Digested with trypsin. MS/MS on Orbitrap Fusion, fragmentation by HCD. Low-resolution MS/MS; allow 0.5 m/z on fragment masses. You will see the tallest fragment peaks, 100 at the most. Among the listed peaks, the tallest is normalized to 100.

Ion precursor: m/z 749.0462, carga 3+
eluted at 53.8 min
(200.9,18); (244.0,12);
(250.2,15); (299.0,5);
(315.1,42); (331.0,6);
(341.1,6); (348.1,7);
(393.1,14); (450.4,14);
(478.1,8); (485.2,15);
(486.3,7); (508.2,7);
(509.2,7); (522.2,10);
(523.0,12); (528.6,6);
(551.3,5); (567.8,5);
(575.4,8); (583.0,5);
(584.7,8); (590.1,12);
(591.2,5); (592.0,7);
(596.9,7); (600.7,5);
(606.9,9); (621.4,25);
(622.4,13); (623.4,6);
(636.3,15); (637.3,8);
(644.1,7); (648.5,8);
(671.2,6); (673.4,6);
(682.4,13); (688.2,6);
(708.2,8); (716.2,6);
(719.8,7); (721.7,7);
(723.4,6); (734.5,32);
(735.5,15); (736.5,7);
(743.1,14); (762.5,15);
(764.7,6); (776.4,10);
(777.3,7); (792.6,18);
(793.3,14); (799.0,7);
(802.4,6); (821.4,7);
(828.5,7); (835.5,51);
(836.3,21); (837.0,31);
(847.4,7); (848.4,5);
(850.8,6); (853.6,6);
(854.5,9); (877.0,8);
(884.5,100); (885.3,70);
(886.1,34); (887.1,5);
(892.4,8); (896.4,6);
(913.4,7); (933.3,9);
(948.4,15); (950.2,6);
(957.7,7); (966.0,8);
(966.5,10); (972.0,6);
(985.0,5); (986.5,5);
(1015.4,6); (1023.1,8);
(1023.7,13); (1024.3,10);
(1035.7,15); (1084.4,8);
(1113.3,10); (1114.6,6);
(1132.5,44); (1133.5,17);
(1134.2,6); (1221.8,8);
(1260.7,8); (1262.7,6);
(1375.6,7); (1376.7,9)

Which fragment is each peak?
393.1: y3 +AFR
522.2: y4 +E
621.4: y5 +V
734.5: y6 +L
835.5: y7 +T
948.4: y8 +I
1035.7: y9 +S
1132.5: y10 +P
1260.7: y11 +K
792.6: y14++ +HAD
884.5: y16++ +PS
590.1: y16+++
966.0: y17++ +Y
1023.1: y18++ +N
682.4: y18+++
200.9: b2 +AE
315.1: b3 +N
478.1: b4 +Y
743.1: parent-H2O+++
622.4: y5 isotope
735.5: y6 isotope
836.3: y7 isotope
1133.5: y10 isotope

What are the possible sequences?
AENYPSHADKPSITLVEAFR (almost certain, 99%)

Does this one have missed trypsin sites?
It has none.